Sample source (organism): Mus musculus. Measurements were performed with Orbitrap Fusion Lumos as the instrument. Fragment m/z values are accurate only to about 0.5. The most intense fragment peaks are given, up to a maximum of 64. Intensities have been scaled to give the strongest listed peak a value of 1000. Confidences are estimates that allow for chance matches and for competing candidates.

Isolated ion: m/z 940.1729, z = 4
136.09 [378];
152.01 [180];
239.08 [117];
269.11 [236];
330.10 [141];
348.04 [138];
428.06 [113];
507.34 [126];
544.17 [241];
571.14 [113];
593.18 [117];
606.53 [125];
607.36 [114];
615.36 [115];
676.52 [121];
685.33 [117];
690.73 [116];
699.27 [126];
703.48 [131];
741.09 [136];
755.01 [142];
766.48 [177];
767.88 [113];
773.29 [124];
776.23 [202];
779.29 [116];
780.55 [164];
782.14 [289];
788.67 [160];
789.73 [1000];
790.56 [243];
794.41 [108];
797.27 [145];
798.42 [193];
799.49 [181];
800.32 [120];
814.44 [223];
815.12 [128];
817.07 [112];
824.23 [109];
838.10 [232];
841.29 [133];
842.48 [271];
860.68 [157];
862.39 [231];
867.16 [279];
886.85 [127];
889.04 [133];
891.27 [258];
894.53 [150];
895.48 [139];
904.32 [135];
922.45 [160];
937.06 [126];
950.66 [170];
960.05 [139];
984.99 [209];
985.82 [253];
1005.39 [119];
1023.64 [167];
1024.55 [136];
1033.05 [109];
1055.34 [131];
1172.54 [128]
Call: AQGIRPRPPPAAPAQS[Phospho]PPQS[Phospho]PAHS[Phospho]PPGS[Phospho]PVHTHI - 95%
Precursor mass error: +2.8 ppm
Matched intensity: 24%
Bond coverage: 4 of 33
Neutral mass: 3756.662 Da
What each peak is:
789.73	b16-H3PO4++
269.11	y2
838.10	b17-H3PO4++
950.66	b19-H3PO4++
1023.64	y10-H3PO4
755.01	b15++ or b21+++
703.48	y6
886.85	b17++ or b18-H3PO4++
507.34	y4
685.33	y6-H2O
239.08	b3-H2O
779.29	b7